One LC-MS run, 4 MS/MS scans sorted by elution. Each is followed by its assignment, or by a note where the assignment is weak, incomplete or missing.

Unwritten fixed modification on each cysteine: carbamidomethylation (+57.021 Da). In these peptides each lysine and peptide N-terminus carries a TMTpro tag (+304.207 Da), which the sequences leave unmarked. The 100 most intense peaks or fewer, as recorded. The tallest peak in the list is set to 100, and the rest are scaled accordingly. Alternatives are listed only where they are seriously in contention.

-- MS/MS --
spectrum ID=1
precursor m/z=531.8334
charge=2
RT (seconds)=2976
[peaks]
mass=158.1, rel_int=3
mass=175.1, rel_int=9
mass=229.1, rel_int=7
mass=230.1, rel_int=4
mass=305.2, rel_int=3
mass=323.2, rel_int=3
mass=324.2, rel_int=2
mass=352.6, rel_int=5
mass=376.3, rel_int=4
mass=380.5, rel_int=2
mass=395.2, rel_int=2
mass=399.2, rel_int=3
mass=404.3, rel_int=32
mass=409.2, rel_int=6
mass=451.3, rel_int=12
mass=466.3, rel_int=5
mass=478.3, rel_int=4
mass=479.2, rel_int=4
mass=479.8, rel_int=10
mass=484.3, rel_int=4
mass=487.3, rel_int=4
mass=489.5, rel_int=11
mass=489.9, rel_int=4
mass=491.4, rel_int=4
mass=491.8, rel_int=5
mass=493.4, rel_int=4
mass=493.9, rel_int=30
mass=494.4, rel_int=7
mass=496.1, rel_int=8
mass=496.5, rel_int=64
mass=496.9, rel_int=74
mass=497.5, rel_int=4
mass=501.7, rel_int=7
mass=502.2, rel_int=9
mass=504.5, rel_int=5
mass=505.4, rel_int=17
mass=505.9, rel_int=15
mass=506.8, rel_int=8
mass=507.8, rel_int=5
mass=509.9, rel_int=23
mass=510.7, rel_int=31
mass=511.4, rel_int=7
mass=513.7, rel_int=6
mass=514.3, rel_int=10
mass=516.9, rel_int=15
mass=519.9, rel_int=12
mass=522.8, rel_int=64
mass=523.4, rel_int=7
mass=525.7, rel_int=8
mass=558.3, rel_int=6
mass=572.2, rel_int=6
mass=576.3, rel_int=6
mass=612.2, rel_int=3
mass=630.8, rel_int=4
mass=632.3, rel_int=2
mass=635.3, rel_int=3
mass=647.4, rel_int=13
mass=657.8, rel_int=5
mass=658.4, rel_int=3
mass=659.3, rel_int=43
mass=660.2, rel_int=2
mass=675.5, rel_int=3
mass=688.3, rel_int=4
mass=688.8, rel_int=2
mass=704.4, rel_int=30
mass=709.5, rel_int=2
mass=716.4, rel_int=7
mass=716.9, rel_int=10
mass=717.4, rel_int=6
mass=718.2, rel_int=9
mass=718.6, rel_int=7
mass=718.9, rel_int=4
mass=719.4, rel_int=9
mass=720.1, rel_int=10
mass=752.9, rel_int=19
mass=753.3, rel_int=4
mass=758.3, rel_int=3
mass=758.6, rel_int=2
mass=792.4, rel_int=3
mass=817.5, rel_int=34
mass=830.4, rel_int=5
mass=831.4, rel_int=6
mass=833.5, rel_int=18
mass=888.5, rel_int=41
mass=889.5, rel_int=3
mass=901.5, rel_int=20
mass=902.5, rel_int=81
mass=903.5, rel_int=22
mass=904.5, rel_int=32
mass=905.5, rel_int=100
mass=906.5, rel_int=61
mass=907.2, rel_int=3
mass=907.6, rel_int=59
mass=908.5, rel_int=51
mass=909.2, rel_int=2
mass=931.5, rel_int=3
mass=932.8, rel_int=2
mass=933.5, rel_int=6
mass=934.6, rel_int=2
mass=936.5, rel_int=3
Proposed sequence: VTAAGIAR, very likely, 95%
Molecular formula: C40[13C]7H84N12[15N]2O13
Calculated monoisotopic mass: 1061.6518 Da
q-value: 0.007
Fragment matches:
175.1 y1
659.3 y7
404.3 b1
505.4 b2
576.3 b3
647.4 b4
704.4 b5
817.5 b6
888.5 b7
158.1 y1-17
229.1 y2-17
376.3 a1
522.8 precursor-18(2+)
660.2 y7 M+1
889.5 b7 M+1

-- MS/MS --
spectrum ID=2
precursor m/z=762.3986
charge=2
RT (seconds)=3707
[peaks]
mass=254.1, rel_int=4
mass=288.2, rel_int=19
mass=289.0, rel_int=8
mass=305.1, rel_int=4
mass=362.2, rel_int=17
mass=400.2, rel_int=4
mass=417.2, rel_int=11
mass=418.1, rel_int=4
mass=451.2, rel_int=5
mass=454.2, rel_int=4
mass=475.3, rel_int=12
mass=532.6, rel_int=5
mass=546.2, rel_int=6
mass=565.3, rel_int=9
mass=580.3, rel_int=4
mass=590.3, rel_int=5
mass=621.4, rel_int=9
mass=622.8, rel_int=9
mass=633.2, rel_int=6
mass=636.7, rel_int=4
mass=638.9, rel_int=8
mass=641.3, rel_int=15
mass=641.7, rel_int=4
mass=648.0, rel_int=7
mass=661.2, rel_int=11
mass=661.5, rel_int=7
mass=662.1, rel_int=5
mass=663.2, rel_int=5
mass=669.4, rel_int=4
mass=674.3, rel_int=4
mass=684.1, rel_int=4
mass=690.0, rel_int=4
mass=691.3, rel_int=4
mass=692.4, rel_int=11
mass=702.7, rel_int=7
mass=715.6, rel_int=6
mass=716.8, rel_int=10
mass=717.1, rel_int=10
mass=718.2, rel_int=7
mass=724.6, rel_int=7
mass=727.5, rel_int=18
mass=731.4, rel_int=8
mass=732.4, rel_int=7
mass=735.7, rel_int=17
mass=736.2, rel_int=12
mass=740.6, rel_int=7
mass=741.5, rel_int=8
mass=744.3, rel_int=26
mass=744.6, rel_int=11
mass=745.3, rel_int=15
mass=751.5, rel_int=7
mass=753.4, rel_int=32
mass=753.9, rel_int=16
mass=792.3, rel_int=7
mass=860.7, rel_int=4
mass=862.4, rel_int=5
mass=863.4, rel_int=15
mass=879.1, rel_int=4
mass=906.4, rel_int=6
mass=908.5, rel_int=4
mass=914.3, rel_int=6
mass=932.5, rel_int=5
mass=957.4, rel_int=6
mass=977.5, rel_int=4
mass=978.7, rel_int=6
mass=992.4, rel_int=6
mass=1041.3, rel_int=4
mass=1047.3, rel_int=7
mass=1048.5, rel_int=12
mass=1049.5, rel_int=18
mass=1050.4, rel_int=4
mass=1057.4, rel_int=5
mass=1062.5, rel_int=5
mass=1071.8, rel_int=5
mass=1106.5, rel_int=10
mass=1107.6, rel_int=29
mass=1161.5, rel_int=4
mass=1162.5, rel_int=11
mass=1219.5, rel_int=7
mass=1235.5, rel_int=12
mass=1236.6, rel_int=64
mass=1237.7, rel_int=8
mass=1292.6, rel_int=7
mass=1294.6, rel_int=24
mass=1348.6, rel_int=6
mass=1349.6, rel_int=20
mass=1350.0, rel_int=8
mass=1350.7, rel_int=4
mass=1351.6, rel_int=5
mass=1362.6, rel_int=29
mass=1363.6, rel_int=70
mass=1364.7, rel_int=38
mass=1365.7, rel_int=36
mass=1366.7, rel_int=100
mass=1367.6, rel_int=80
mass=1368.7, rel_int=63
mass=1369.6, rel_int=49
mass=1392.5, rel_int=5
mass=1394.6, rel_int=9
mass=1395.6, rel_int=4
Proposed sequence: not identified

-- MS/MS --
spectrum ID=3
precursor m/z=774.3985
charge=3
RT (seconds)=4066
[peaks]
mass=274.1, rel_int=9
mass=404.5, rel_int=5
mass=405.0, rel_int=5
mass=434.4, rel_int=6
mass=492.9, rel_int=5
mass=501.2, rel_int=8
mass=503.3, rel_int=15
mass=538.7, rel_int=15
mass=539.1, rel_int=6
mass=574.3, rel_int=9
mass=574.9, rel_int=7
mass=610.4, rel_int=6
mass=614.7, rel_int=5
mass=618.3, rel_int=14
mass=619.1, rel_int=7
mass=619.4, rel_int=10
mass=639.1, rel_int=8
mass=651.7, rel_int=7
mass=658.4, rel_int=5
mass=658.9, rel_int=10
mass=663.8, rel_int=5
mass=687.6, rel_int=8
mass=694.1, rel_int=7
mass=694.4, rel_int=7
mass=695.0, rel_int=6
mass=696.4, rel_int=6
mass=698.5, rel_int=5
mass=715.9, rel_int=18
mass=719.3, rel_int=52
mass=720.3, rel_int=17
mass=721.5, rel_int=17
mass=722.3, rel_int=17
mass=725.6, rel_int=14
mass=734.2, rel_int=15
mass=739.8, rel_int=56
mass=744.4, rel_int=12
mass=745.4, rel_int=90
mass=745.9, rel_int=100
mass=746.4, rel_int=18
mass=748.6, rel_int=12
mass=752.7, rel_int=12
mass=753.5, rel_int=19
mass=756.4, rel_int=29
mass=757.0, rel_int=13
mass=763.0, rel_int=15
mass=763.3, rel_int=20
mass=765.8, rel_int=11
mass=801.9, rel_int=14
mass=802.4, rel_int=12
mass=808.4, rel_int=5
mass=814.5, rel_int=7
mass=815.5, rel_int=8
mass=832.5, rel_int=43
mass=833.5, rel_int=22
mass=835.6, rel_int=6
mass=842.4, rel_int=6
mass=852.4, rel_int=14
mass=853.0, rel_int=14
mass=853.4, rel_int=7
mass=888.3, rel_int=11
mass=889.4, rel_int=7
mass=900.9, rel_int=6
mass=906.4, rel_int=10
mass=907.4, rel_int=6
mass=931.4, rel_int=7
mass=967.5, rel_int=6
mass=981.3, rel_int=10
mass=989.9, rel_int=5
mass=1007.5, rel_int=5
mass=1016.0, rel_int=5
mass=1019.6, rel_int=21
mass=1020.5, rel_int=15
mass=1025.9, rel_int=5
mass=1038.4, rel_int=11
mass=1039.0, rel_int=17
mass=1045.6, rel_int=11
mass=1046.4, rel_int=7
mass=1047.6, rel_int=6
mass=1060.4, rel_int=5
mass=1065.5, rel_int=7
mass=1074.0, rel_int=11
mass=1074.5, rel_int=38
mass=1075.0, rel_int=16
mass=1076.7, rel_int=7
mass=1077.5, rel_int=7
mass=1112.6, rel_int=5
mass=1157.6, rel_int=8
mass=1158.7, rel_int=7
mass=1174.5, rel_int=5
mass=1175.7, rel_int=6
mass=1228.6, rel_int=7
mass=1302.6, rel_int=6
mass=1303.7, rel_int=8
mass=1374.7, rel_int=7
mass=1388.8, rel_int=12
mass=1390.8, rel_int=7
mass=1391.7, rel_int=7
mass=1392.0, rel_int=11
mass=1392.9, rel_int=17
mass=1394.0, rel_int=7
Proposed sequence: VETQGSIGAENVLTDNDVR, near certain, 99%
Molecular formula: C90[13C]7H162N26[15N]2O37
Calculated monoisotopic mass: 2320.1831 Da
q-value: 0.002
From protein: PTS system, mannose-specific IIB component (KY5_3188, A0A291Q9L1)
Position in protein: 54-72
Fragment matches:
274.1 y2
503.3 y4
618.3 y5
719.3 y6
832.5 y7
931.4 y8
1045.6 y9
1174.5 y10
1302.6 y12
404.5 b1
906.4 b6
1019.6 b7
1076.7 b8
574.3 b9(2+)
639.1 b10(2+)
1390.8 b11
745.4 b12(2+)
801.9 b13(2+)
852.4 b14(2+)
1074.5 b18(2+)
814.5 y7-18
815.5 y7-17
744.4 b4-18
619.1 y5 M+1
720.3 y6 M+1
833.5 y7 M+1
907.4 b6 M+1
1020.5 b7 M+1

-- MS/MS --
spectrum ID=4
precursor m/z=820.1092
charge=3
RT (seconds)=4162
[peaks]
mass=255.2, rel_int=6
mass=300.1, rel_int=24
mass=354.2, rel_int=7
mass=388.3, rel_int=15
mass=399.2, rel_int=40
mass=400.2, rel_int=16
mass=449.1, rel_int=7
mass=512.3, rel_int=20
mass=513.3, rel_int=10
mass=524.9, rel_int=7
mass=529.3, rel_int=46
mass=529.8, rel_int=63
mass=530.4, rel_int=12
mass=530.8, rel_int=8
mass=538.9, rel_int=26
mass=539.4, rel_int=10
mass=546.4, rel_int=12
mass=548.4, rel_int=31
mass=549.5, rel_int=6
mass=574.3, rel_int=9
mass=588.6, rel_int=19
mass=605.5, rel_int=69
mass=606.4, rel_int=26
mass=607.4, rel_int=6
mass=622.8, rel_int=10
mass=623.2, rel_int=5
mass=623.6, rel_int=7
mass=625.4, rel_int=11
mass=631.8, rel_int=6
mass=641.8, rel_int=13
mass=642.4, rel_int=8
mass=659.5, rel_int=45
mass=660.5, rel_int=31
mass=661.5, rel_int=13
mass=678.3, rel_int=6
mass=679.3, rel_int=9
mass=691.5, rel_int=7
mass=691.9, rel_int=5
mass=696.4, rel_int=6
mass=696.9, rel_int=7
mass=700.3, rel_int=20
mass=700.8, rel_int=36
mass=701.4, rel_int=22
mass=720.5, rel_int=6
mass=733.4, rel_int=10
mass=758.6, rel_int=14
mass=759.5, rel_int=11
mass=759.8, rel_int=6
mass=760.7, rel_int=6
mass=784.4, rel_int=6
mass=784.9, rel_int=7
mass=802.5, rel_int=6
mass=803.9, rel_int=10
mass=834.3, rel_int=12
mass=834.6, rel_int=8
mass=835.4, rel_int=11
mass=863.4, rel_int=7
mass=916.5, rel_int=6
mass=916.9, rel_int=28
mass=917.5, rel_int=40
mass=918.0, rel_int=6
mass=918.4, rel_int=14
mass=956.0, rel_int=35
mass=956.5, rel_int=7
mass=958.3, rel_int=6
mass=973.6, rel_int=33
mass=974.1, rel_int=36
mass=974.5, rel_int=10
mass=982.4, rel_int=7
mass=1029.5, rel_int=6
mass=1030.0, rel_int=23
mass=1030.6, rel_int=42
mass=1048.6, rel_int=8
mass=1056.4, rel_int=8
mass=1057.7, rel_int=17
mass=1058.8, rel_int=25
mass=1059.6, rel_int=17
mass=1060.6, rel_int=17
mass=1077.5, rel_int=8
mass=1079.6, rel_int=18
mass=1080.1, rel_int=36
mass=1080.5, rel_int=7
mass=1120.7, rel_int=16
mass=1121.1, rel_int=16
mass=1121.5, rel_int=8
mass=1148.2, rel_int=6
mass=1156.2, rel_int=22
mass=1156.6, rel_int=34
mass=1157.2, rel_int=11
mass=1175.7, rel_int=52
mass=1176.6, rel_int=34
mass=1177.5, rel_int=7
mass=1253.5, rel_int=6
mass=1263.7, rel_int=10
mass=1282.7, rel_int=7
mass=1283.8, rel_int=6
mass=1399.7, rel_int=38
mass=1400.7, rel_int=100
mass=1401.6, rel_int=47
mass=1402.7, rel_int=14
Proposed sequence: unidentified

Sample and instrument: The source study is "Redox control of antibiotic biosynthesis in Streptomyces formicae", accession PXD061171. The sample is from Streptomyces formicae. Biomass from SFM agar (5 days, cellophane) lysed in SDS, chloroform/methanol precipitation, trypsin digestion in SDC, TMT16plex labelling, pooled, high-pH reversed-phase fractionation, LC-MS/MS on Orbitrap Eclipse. Sample conditions: material: whole-cell biomass; medium: SFM agar; time: 5 days growth. Proteins were proteolysed with trypsin. Fragmentation: CID; instrument: Orbitrap Eclipse. Fragments were measured at unit resolution, so match them within 0.5 m/z.